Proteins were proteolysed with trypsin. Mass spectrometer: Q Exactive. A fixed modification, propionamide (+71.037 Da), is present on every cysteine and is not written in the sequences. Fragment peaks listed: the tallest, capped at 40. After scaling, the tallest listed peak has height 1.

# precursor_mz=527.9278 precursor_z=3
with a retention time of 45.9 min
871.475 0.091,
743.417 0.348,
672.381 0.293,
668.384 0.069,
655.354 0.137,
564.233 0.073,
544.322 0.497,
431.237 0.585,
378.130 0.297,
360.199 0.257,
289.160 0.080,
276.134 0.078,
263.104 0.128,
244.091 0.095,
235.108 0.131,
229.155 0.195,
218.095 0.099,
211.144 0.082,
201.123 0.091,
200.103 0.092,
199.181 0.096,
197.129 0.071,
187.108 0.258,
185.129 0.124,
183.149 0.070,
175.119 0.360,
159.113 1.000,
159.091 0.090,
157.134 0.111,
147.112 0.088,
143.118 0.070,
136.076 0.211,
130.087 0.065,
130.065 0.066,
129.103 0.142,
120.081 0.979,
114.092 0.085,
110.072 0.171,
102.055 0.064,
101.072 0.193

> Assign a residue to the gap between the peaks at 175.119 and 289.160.
Spacing 114.041 -> asparagine (N), residue mass 114.043.

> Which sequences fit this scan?
SVFDDFQAQLAANR
P(correct): 0.99
Alternatives: none close

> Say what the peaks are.
175.12 = y1 | 289.16 = y2 | 360.20 = y3 | 431.24 = y4 | 544.32 = y5 | 672.38 = y6 | 743.42 = y7 | 871.48 = y8 | 187.11 = b2 | 564.23 = b5 | 655.35 = y6-NH3 | 159.11 = a2 | 157.13 = int LA-CO | 185.13 = int LA | 200.10 = int QA | 235.11 = int FD-CO | 263.10 = int FD | 276.13 = int FQ | 378.13 = int FDD | 101.07 = immonium Q | 120.08 = immonium F